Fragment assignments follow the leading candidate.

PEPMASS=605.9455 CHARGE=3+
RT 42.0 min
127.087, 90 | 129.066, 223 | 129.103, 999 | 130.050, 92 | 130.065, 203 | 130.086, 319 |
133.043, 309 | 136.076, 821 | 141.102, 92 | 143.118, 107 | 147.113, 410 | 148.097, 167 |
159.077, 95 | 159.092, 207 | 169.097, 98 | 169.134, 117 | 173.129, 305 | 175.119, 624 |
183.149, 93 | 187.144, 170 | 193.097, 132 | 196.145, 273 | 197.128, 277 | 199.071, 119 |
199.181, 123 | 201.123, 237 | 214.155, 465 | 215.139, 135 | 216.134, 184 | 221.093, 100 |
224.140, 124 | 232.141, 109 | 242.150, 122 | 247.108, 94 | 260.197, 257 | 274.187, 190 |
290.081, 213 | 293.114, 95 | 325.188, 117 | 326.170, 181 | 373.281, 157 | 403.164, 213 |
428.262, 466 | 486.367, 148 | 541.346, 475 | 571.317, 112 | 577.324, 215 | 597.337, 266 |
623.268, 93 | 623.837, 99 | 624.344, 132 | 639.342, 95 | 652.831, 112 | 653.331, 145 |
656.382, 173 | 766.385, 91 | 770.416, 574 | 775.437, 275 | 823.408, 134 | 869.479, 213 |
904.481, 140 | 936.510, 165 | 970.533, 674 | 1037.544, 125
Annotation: {"129.103": "y1-H2O", "130.086": "y1-NH3", "133.043": "immonium C(cam)", "136.076": "immonium Y", "147.113": "y1", "187.144": "y3(2+)", "216.134": "b2", "260.197": "y2", "373.281": "y3", "403.164": "int(C(cam)Q(deam)L)", "486.367": "y4", "623.268": "b5", "775.437": "y6", "904.481": "y7"}
Sequence: SKYEN(deam)EC(cam)EC(cam)Q(deam)LLLK - 95%
Modifications: deamidation on N5, carbamidomethylation on C7, carbamidomethylation on C9 and deamidation on Q10
Calculated mass: 1814.8067 Da
Error: +4.4 ppm
Share of listed intensity explained: 31%
Backbone bonds with an ion: 8 of 13
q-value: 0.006
Taxon: Homo sapiens

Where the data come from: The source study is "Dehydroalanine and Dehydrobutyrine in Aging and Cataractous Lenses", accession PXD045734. Species: Homo sapiens. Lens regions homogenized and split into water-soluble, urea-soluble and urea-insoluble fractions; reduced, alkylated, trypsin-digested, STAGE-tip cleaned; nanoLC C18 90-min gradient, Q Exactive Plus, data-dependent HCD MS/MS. Sample conditions: material: lens fiber cells; extract: urea-insoluble fraction; lens region: outer nucleus. Cleaved with trypsin. The peptide ions were fragmented by HCD.